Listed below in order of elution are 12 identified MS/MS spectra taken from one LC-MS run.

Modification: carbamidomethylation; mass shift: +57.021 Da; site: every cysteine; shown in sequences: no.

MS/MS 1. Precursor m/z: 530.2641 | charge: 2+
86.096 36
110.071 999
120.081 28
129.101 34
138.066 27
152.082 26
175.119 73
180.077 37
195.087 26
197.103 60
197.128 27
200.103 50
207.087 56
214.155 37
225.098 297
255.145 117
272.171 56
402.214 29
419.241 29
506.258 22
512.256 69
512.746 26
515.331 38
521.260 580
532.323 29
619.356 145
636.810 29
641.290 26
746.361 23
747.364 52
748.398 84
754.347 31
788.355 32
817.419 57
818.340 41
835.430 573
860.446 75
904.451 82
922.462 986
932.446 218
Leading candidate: HSSESLFPR, probability 99%
Bonds covered: 8 of 8
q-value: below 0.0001
Ion assignments:
86.096 36 imm. L/I
110.071 999 imm. H
120.081 28 imm. F
129.101 34 none
138.066 27 none
152.082 26 none
175.119 73 y1+
180.077 37 none
195.087 26 none
197.103 60 a2+
197.128 27 none
200.103 50 none
207.087 56 b2-H2O+
214.155 37 none
225.098 297 b2+
255.145 117 y2-NH3+
272.171 56 y2+
402.214 29 y3-NH3+
419.241 29 y3+
506.258 22 none
512.256 69 none
512.746 26 none
515.331 38 none
521.260 580 precursor-H2O++
532.323 29 y4+
619.356 145 y5+
636.810 29 none
641.290 26 b6+
746.361 23 none
747.364 52 none
748.398 84 y6+
754.347 31 none
788.355 32 b7+
817.419 57 y7-H2O+
818.340 41 none
835.430 573 y7+
860.446 75 none
904.451 82 y8-H2O+
922.462 986 y8+
932.446 218 none

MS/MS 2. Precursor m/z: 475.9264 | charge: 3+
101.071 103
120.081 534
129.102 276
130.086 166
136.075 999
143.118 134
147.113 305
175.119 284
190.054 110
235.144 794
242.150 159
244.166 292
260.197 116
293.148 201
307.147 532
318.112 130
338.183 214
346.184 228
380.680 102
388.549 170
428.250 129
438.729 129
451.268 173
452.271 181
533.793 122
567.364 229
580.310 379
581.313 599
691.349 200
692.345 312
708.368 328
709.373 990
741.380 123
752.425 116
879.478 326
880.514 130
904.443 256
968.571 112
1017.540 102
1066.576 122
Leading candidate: YVPGEKTDLYIK, probability 90%
Bonds covered: 6 of 11
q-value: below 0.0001
Ion assignments:
101.071 103 none
120.081 534 none
129.102 276 y1-H2O+
130.086 166 y1-NH3+
136.075 999 imm. Y
143.118 134 none
147.113 305 y1+
175.119 284 none
190.054 110 none
235.144 794 a2+
242.150 159 none
244.166 292 none
260.197 116 y2+
293.148 201 none
307.147 532 none
318.112 130 none
338.183 214 none
346.184 228 none
380.680 102 none
388.549 170 y10+++
428.250 129 none
438.729 129 none
451.268 173 none
452.271 181 none
533.793 122 y9++
567.364 229 none
580.310 379 none
581.313 599 none
691.349 200 none
692.345 312 none
708.368 328 none
709.373 990 none
741.380 123 none
752.425 116 y6+
879.478 326 none
880.514 130 y7+
904.443 256 none
968.571 112 none
1017.540 102 none
1066.576 122 y9+
Looks chimeric with: AGLQELYR [z=2] - y1+ 175.119, b3+ 242.150, y2+ 338.183, y3+ 451.268, y4+ 580.310, y5+ 708.368

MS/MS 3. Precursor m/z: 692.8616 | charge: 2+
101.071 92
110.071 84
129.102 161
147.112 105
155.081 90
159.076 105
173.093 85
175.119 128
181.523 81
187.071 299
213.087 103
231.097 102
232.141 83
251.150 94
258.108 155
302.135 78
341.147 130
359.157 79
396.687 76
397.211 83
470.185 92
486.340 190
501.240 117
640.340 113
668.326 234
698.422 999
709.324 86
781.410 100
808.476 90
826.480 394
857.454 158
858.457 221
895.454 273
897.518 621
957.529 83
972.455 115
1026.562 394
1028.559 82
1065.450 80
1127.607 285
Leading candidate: DAATEAQPDVVLR, probability 90%
Bonds covered: 8 of 12
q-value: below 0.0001
Ion assignments:
101.071 92 imm. Q
110.071 84 none
129.102 161 none
147.112 105 none
155.081 90 AT-H2O internal
159.076 105 a2+
173.093 85 AT internal
175.119 128 y1+
181.523 81 none
187.071 299 b2+
213.087 103 PD internal
231.097 102 TE internal
232.141 83 none
251.150 94 none
258.108 155 b3+
302.135 78 ATE internal
341.147 130 b4-H2O+
359.157 79 b4+
396.687 76 none
397.211 83 none
470.185 92 b5-H2O+
486.340 190 y4+
501.240 117 none
640.340 113 none
668.326 234 none
698.422 999 y6+
709.324 86 none
781.410 100 none
808.476 90 y7-H2O+
826.480 394 y7+
857.454 158 none
858.457 221 none
895.454 273 none
897.518 621 y8+
957.529 83 none
972.455 115 none
1026.562 394 y9+
1028.559 82 none
1065.450 80 none
1127.607 285 y10+

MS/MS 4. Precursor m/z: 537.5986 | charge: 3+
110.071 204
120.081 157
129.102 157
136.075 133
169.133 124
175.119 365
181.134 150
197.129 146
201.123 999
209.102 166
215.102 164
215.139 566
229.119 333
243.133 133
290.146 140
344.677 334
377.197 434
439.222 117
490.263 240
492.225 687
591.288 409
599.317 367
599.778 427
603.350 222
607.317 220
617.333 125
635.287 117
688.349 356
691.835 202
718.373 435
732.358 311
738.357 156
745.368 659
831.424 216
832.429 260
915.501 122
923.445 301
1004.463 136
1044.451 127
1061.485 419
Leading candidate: DLLAHGMQGPVDAMR, probability 99%
Bonds covered: 12 of 14
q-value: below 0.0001
Ion assignments:
110.071 204 imm. H
120.081 157 none
129.102 157 none
136.075 133 none
169.133 124 PV-CO internal
175.119 365 y1+
181.134 150 none
197.129 146 PV internal
201.123 999 a2+
209.102 166 AH internal
215.102 164 VD internal
215.139 566 none
229.119 333 b2+
243.133 133 none
290.146 140 none
344.677 334 y6++
377.197 434 y3+
439.222 117 none
490.263 240 none
492.225 687 y4+
591.288 409 y5+
599.317 367 none
599.778 427 y11++
603.350 222 none
607.317 220 b6+
617.333 125 none
635.287 117 y12++
688.349 356 y6+
691.835 202 y13++
718.373 435 none
732.358 311 none
738.357 156 b7+
745.368 659 y7+
831.424 216 none
832.429 260 none
915.501 122 none
923.445 301 b9+
1004.463 136 y9+
1044.451 127 y10-NH3+
1061.485 419 y10+

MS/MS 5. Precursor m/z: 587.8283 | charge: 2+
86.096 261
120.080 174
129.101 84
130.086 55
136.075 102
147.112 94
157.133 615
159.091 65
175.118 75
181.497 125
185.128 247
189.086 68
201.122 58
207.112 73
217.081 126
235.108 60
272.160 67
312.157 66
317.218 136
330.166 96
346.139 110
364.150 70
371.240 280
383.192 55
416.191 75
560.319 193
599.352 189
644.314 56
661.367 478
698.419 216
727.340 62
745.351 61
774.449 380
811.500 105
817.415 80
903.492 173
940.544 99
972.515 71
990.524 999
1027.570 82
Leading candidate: FSELVIDPVR, probability 99%
Bonds covered: 7 of 9
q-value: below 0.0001
Ion assignments:
86.096 261 imm. L/I
120.080 174 imm. F
129.101 84 none
130.086 55 none
136.075 102 none
147.112 94 none
157.133 615 none
159.091 65 none
175.118 75 y1+
181.497 125 none
185.128 247 none
189.086 68 none
201.122 58 none
207.112 73 a2+
217.081 126 none
235.108 60 b2+
272.160 67 none
312.157 66 DPV internal
317.218 136 none
330.166 96 SEL internal
346.139 110 b3-H2O+
364.150 70 b3+
371.240 280 y3+
383.192 55 none
416.191 75 none
560.319 193 none
599.352 189 y5+
644.314 56 none
661.367 478 none
698.419 216 y6+
727.340 62 none
745.351 61 none
774.449 380 none
811.500 105 y7+
817.415 80 none
903.492 173 none
940.544 99 y8+
972.515 71 none
990.524 999 none
1027.570 82 y9+

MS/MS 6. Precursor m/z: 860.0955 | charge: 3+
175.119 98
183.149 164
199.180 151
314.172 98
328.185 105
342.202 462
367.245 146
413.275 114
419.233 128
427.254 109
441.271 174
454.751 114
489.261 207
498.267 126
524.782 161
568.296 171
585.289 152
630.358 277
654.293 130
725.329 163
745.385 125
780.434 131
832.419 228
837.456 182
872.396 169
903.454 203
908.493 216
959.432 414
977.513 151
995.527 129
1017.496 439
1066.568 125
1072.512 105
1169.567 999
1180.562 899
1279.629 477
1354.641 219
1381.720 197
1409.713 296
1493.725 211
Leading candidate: RPLPSTGAGASASAGGAPLSFACFAEK, probability 99%
Bonds covered: 13 of 26
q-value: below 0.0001
Ion assignments:
175.119 98 b3-H2O++
183.149 164 none
199.180 151 none
314.172 98 none
328.185 105 none
342.202 462 none
367.245 146 b3+
413.275 114 none
419.233 128 b9++
427.254 109 none
441.271 174 none
454.751 114 b10++
489.261 207 b11-H2O++
498.267 126 b11++
524.782 161 b12-H2O++
568.296 171 b13-H2O++
585.289 152 y10++
630.358 277 none
654.293 130 y5+
725.329 163 y6+
745.385 125 none
780.434 131 b8+
832.419 228 none
837.456 182 b9+
872.396 169 y7+
903.454 203 none
908.493 216 b10+
959.432 414 y8+
977.513 151 b11-H2O+
995.527 129 b11+
1017.496 439 none
1066.568 125 b12+
1072.512 105 y9+
1169.567 999 y10+
1180.562 899 none
1279.629 477 none
1354.641 219 y13+
1381.720 197 a17+
1409.713 296 b17+
1493.725 211 none

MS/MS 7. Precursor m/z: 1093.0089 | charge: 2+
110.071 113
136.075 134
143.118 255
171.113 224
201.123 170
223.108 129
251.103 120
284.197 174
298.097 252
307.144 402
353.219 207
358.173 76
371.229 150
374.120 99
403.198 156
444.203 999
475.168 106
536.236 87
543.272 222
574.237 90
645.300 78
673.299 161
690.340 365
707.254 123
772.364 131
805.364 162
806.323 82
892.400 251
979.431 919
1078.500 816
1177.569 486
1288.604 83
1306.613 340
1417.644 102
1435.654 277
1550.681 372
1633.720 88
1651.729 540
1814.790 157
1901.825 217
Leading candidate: GIISYTDEEVVSSDFVHCK, probability 99%
Bonds covered: 16 of 18
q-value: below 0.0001
Ion assignments:
110.071 113 imm. H
136.075 134 imm. Y
143.118 255 a2+
171.113 224 b2+
201.123 170 IS internal
223.108 129 SY-CO internal
251.103 120 SY internal
284.197 174 b3+
298.097 252 HC internal
307.144 402 y2+
353.219 207 b4-H2O+
358.173 76 none
371.229 150 b4+
374.120 99 DEE internal
403.198 156 none
444.203 999 y3+
475.168 106 TDEE internal
536.236 87 none
543.272 222 y4+
574.237 90 none
645.300 78 y11-NH3++
673.299 161 none
690.340 365 y5+
707.254 123 none
772.364 131 none
805.364 162 y6+
806.323 82 none
892.400 251 y7+
979.431 919 y8+
1078.500 816 y9+
1177.569 486 y10+
1288.604 83 y11-H2O+
1306.613 340 y11+
1417.644 102 y12-H2O+
1435.654 277 y12+
1550.681 372 y13+
1633.720 88 y14-H2O+
1651.729 540 y14+
1814.790 157 y15+
1901.825 217 y16+

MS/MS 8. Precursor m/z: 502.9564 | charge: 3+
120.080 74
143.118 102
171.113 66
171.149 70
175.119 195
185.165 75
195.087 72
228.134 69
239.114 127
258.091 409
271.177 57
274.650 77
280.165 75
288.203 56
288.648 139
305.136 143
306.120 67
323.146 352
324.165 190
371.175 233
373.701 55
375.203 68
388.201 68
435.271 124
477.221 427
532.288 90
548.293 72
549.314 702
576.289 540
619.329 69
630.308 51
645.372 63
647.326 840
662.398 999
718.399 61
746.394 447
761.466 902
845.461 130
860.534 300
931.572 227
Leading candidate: HGQPGVAVVLNFLR, probability 99%
Bonds covered: 11 of 13
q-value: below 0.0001
Ion assignments:
120.080 74 imm. F
143.118 102 VA-CO internal
171.113 66 VA internal
171.149 70 none
175.119 195 y1+
185.165 75 none
195.087 72 b2+
228.134 69 LN internal
239.114 127 b5++
258.091 409 none
271.177 57 y2-NH3+
274.650 77 none
280.165 75 none
288.203 56 y2+
288.648 139 b6++
305.136 143 b3-H2O+
306.120 67 b3-NH3+
323.146 352 b3+
324.165 190 b7++
371.175 233 none
373.701 55 b8++
375.203 68 LNF internal
388.201 68 none
435.271 124 y3+
477.221 427 b5+
532.288 90 y4-NH3+
548.293 72 a6+
549.314 702 y4+
576.289 540 b6+
619.329 69 a7+
630.308 51 none
645.372 63 y5-NH3+
647.326 840 b7+
662.398 999 y5+
718.399 61 a8+
746.394 447 b8+
761.466 902 y6+
845.461 130 b9+
860.534 300 y7+
931.572 227 y8+

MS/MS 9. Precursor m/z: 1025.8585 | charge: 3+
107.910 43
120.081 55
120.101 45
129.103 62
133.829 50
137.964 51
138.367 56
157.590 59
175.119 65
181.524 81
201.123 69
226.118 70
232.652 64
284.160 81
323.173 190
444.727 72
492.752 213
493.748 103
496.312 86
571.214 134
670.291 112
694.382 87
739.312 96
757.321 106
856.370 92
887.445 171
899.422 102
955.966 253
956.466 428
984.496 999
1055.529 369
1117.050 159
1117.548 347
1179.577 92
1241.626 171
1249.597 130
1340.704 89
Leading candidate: VISLTLSEPPQPPTCDVSVAPPAVCTPSR, probability 90%
Bonds covered: 8 of 28
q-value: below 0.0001
Ion assignments:
107.910 43 none
120.081 55 none
120.101 45 none
129.103 62 none
133.829 50 none
137.964 51 none
138.367 56 none
157.590 59 none
175.119 65 y1+
181.524 81 none
201.123 69 IS internal
226.118 70 PQ internal
232.652 64 none
284.160 81 none
323.173 190 PPQ internal
444.727 72 none
492.752 213 y9++
493.748 103 none
496.312 86 b5-H2O+
571.214 134 none
670.291 112 PPTCDV internal
694.382 87 none
739.312 96 none
757.321 106 none
856.370 92 none
887.445 171 y8+
899.422 102 none
955.966 253 y18++
956.466 428 y18++ isotope
984.496 999 y9+
1055.529 369 y10+
1117.050 159 y21++
1117.548 347 y21++ isotope
1179.577 92 none
1241.626 171 y12+
1249.597 130 none
1340.704 89 y13+

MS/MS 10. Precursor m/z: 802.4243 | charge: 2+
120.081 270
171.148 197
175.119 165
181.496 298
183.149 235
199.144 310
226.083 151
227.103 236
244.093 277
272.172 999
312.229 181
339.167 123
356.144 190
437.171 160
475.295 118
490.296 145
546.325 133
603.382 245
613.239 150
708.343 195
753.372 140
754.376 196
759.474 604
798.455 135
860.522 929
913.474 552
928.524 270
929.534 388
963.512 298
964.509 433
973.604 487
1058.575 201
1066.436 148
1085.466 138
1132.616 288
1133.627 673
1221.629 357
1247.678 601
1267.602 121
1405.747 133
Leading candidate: ENLNCLTGVLTTLR, probability 99%
Bonds covered: 9 of 13
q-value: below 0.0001
Ion assignments:
120.081 270 none
171.148 197 none
175.119 165 y1+
181.496 298 none
183.149 235 none
199.144 310 none
226.083 151 b2-H2O+
227.103 236 none
244.093 277 b2+
272.172 999 none
312.229 181 none
339.167 123 b3-H2O+
356.144 190 none
437.171 160 none
475.295 118 none
490.296 145 y4+
546.325 133 none
603.382 245 y5+
613.239 150 b5-H2O+
708.343 195 none
753.372 140 none
754.376 196 none
759.474 604 y7+
798.455 135 none
860.522 929 y8+
913.474 552 none
928.524 270 none
929.534 388 none
963.512 298 none
964.509 433 none
973.604 487 y9+
1058.575 201 none
1066.436 148 none
1085.466 138 none
1132.616 288 none
1133.627 673 y10+
1221.629 357 none
1247.678 601 y11+
1267.602 121 none
1405.747 133 none

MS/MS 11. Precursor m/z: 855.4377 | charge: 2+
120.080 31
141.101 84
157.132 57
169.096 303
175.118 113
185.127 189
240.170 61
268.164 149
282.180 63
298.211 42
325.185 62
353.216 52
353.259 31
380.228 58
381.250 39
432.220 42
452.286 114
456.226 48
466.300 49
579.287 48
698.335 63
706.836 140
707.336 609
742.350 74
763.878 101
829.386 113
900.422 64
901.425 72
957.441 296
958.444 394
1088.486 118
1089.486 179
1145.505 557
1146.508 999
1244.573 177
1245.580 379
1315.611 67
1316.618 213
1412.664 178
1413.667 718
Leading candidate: LALPAVGMGASYFAADR, probability 99%
Bonds covered: 13 of 16
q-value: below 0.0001
Ion assignments:
120.080 31 imm. F
141.101 84 none
157.132 57 a2+
169.096 303 none
175.118 113 y1+
185.127 189 b2+
240.170 61 none
268.164 149 PAV internal
282.180 63 ALP internal
298.211 42 b3+
325.185 62 PAVG internal
353.216 52 ALPA internal
353.259 31 none
380.228 58 none
381.250 39 LPAV internal
432.220 42 y4+
452.286 114 none
456.226 48 PAVGM internal
466.300 49 b5+
579.287 48 y5+
698.335 63 none
706.836 140 y14++
707.336 609 none
742.350 74 y6+
763.878 101 none
829.386 113 y7+
900.422 64 y8+
901.425 72 y8+ isotope
957.441 296 y9+
958.444 394 none
1088.486 118 y10+
1089.486 179 none
1145.505 557 y11+
1146.508 999 none
1244.573 177 y12+
1245.580 379 none
1315.611 67 y13+
1316.618 213 none
1412.664 178 y14+
1413.667 718 none

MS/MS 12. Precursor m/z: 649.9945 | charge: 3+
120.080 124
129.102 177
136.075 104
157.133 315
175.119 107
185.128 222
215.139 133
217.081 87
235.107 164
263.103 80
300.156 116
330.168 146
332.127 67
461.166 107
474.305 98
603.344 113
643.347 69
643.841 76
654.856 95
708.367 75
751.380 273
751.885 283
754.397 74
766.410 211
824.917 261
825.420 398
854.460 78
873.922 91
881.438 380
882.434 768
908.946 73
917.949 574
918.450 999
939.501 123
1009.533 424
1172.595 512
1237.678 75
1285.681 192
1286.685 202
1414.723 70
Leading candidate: IADFSELYKDYESLVR, probability 99%
Bonds covered: 13 of 15
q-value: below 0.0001
Ion assignments:
120.080 124 imm. F
129.102 177 none
136.075 104 imm. Y
157.133 315 a2+
175.119 107 y1+
185.128 222 b2+
215.139 133 none
217.081 87 SE internal
235.107 164 FS internal
263.103 80 DF internal
300.156 116 b3+
330.168 146 SEL internal
332.127 67 none
461.166 107 none
474.305 98 y4+
603.344 113 y5+
643.347 69 y10++
643.841 76 none
654.856 95 none
708.367 75 none
751.380 273 y12++
751.885 283 y12++ isotope
754.397 74 none
766.410 211 y6+
824.917 261 y13++
825.420 398 y13++ isotope
854.460 78 none
873.922 91 y14-NH3++
881.438 380 y7+
882.434 768 y14++
908.946 73 y15-H2O++
917.949 574 y15++
918.450 999 y15++ isotope
939.501 123 none
1009.533 424 y8+
1172.595 512 y9+
1237.678 75 none
1285.681 192 y10+
1286.685 202 y10+ isotope
1414.723 70 y11+

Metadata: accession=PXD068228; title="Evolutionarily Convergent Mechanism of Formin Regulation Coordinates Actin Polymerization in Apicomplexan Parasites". Sample: Toxoplasma gondii ME49. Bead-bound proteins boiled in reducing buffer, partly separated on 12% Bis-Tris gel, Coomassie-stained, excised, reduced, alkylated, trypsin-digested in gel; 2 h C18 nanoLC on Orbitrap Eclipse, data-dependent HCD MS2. Conditions of this sample: strain: ME49; extract: in-gel tryptic digest. Cleaved with trypsin. The mass spectrometer used for acquisition was Orbitrap Eclipse.